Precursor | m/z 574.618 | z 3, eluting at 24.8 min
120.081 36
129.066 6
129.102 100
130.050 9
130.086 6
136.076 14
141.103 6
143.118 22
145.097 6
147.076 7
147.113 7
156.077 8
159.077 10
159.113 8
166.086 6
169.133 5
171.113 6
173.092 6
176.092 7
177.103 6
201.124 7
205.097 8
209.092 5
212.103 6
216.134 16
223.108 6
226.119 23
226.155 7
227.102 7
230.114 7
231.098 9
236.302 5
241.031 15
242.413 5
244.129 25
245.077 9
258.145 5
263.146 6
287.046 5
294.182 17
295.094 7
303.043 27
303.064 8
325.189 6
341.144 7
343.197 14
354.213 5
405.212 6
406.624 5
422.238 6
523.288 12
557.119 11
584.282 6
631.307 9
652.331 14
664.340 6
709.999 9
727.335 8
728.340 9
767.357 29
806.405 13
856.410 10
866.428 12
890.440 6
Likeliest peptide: SKTEQGPQVDETQFK - confident
Modified residues: none
Formula: C73H116N20O28
Calculated mass: 1720.8268 Da
Matched intensity: 40%
Bonds covered: 9 of 14
Precursor neutral mass: 1720.832 Da
Specificity: one end was not made by the enzyme
Ion assignments: 147.113 y1, 294.182 y2, 422.238 y3, 523.288 y4, 652.331 y5, 767.357 y6, 866.428 y7, 216.134 b2, 631.307 b6, 856.410 b8, 129.102 y1-18, 130.086 y1-17, 405.212 y3-17, 325.189 int. PQV, 120.081 immonium F

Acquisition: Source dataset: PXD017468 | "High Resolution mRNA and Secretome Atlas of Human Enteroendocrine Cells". The origin of the sample is Homo sapiens. Sample details: material: organoid conditioned medium; treatment: forskolin; dose: 10 µM; time: 24 h secretion after 5 days differentiation; extract: 10 kDa filtrate, endogenous peptides. The digesting enzyme was trypsin. The instrument was Q Exactive HF, and the fragmentation method was HCD.